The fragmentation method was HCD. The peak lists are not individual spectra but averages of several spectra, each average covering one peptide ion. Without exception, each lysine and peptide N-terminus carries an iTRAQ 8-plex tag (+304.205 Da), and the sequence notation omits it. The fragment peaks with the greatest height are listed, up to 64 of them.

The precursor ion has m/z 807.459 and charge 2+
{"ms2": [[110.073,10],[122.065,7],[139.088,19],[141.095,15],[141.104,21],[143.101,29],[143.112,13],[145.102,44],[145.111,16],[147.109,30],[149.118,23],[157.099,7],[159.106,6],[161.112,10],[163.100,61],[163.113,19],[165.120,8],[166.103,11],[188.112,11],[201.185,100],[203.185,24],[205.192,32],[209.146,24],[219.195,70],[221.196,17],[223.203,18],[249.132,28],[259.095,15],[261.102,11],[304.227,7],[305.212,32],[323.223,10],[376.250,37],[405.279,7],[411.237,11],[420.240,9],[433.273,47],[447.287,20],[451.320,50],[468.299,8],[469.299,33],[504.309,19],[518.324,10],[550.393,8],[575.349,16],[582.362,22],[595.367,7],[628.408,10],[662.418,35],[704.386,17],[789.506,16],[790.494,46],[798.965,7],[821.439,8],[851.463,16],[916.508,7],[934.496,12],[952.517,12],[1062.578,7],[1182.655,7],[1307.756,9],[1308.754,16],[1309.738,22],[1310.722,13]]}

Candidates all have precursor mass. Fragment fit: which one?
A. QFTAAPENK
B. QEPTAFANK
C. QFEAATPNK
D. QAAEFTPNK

Result: D, QAAEFTPNK. Per candidate, the matched b and y ions number 2 for A, 2 for B, 5 for C and 8 for D.

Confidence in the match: secure
Annotation: 451.320 is y1, 433.273 is b1, 662.418 is y3, 305.212 is whole tag, 504.309 is b2, 704.386 is b4, 575.349 is b3, 851.463 is b5, 952.517 is b6, 934.496 is b6-H2O, 405.279 is a1